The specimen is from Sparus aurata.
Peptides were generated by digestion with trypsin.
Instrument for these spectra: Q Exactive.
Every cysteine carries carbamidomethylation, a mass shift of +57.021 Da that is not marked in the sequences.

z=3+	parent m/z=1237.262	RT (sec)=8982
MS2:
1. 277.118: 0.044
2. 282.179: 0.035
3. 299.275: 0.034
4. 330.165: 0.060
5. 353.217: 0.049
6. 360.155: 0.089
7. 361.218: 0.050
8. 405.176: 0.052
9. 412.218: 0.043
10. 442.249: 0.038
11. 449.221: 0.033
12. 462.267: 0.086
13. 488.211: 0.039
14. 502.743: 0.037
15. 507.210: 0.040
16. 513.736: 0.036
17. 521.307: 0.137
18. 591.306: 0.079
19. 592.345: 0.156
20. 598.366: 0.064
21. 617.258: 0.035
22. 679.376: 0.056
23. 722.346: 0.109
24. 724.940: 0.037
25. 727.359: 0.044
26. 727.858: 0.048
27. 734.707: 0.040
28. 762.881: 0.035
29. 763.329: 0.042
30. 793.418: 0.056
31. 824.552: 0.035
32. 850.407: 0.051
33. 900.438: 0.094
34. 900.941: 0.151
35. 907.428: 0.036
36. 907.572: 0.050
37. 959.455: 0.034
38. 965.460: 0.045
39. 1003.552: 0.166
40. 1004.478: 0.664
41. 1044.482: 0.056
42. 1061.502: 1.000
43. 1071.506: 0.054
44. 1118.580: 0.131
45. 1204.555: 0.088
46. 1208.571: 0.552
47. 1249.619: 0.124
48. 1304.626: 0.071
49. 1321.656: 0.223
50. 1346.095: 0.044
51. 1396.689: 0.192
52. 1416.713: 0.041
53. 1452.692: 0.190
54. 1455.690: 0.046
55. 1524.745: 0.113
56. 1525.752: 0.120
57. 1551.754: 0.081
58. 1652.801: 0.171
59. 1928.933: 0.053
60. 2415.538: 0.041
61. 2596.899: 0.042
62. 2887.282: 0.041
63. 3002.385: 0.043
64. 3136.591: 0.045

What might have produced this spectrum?
(pyro)-QKPALASGGPIDMFGAQFETEVMLFGPGQMETSVR
Assignment confidence: almost certain, 99%

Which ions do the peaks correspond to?
277.118 (internal FE), 282.179 (internal PAL), 330.165 (internal TEV), 353.217 (internal PALA), 360.155 (internal IDM), 361.218 (y3), 405.176 (internal QFE), 449.221 (internal MLFG), 462.267 (y4), 502.743 (y9(2+)), 507.210 (internal FETE), 521.307 (b5), 591.306 (y5), 592.345 (b6), 679.376 (b7), 722.346 (y6), 727.359 (b15(2+)), 727.858 (b15(2+) iso1), 762.881 (b16(2+)), 793.418 (b9), 850.407 (y7), 900.438 (b18(2+)), 900.941 (b18(2+) iso1), 907.428 (y8), 1003.552 (b11), 1004.478 (y9), 1044.482 (y10-NH3), 1061.502 (y10), 1118.580 (b12), 1208.571 (y11), 1249.619 (b13), 1304.626 (y12-NH3), 1321.656 (y12), 1396.689 (b14), 1452.692 (y13), 1524.745 (b16), 1525.752 (b16 iso1), 1551.754 (y14), 1652.801 (b17), 1928.933 (b19)

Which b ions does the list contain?
b5, b6, b7, b9, b11, b12, b13, b14, b15, b16, b17, b18 and b19.

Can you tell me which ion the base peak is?
At m/z 1061.502 the ion is y10, which denotes the last 10 residues (GPGQMETSVR), charge 1+.

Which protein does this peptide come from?
3-hydroxyanthranilate 3,4-dioxygenase (HAAO, A0A671V7P0), residues 193 to 227.